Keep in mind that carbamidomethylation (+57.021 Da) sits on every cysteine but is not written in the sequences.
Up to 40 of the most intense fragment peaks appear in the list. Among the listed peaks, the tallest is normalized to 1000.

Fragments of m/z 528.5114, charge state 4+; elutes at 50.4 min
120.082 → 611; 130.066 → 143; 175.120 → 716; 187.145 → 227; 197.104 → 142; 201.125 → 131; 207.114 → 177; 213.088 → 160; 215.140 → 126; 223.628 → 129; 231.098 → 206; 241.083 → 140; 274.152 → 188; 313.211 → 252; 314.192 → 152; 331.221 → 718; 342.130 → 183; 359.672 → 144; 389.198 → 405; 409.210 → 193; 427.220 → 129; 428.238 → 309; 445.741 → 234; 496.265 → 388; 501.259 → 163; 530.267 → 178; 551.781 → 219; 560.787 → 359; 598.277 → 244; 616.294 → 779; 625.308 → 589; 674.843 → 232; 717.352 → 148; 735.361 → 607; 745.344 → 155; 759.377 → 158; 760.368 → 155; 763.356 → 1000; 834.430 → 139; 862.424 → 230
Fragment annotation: 120.08: imm F; 175.12: y(1); 187.15: int(TL-28); 197.10: b(2)-17; 213.09: int(ET-18); 215.14: int(TL); 223.63: y(3)^2; 231.10: int(ET); 274.15: y(4)^2; 313.21: y(2)-18; 314.19: y(2)-17; 331.22: y(2); 389.20: y(6)^2; 428.24: y(3)-18; 445.74: y(7)^2; 496.27: y(8)^2; 530.27: y(4)-17; 551.78: y(9)-18^2; 560.79: y(9)^2; 598.28: b(5)-18; 625.31: y(10)^2; 674.84: y(11)^2; 735.36: a(6); 745.34: b(6)-18; 759.38: y(6)-18; 760.37: y(6)-17; 763.36: b(6); 834.43: a(7); 862.42: b(7)
Rank 1: GRWESFVEETLTETN(+0.98)RR
ID confidence: 99%
Modified residues: deamidation on N15
Precursor error: +4.0 ppm
Cleavages seen: 10 of 16
Measured neutral mass: 2110.016 Da

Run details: Origin (species): Homo sapiens. Protease: trypsin. Fragmented by HCD.